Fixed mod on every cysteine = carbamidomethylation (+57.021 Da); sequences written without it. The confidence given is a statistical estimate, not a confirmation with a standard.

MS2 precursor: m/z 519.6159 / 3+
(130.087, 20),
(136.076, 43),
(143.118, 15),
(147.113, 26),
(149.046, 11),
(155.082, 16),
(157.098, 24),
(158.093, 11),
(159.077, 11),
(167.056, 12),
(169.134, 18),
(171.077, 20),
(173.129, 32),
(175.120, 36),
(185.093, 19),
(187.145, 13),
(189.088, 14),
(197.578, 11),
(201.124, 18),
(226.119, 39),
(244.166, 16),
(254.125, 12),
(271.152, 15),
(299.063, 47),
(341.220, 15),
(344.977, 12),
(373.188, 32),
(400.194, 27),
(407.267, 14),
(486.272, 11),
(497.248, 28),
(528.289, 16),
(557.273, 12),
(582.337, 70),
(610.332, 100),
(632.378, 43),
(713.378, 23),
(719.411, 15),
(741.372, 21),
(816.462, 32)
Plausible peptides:
1) NREPLMPSPQFIK - 99%
Modified residues: none; Error: +5.0 ppm; Bond coverage: 9 of 12; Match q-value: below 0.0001
Matched peaks: 130.087 [y1-17], 147.113 [y1], 254.125 [b2-17], 271.152 [b2], 373.188 [internal PQF], 400.194 [b3], 407.267 [y3], 486.272 [internal PQFI], 497.248 [b4], 557.273 [internal PSPQF], 582.337 [a5], 610.332 [b5], 632.378 [y5], 713.378 [y12-17^2], 719.411 [y6], 741.372 [b6], 816.462 [y7]

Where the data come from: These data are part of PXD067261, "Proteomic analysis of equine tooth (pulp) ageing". The sample was obtained from Equus caballus. Conditions of this sample: material: dental pulp of cheek tooth; extract: guanidine hydrochloride extract. Proteins were subjected to digestion with trypsin. Data were collected on Q Exactive HF.